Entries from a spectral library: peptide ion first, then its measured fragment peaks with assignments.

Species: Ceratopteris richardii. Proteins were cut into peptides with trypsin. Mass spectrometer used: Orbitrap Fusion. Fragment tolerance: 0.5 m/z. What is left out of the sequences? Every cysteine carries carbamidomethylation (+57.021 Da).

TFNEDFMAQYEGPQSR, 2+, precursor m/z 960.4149
487.23 23 y_4
544.27 75 y_5
545.27 19 y_5 iso1
673.36 40 y_6
674.32 14 y_6 iso1
736.21 8
737.21 7
754.20 8 b_6
836.49 100 y_7 or y_14^2+
837.47 39
845.10 10
867.31 14 b_7-H2O
868.41 14
869.42 8
882.97 9
885.46 26 b_7
886.27 11 b_7 iso1
918.16 10
919.22 8
920.04 15
921.42 9
923.36 19
928.68 14
936.53 9
938.33 15 b_8-H2O
939.40 23 b_8-NH3
940.32 14 b_8-NH3 iso1
942.67 21
943.41 11
946.49 17 y_8-H2O
947.43 20 y_8-NH3
948.56 13 y_8-NH3 iso1
951.20 17
952.02 10
1018.73 10
1035.47 55 y_9
1036.51 33 y_9 iso1
1037.49 9
1066.43 10 b_9-H2O
1067.44 12 b_9-NH3
1068.49 8 b_9-NH3 iso1
1084.40 31 b_9
1085.46 13 b_9 iso1
1166.55 35 y_10
1167.55 32 y_10 iso1
1168.53 7
1230.44 9 b_10-NH3
1231.50 10
1235.26 7
1247.45 20 b_10
1248.46 19 b_10 iso1
1313.62 18 y_11
1314.60 17 y_11 iso1
1359.58 20 b_11-NH3
1360.53 12 b_11-NH3 iso1
1376.58 41 b_11
1377.52 34 b_11 iso1
1378.52 14
1416.46 7 b_12-NH3
1428.59 12 y_12
1429.59 10 y_12 iso1
1433.59 15 b_12
1434.44 10 b_12 iso1
1659.75 8
Match probability: 0.99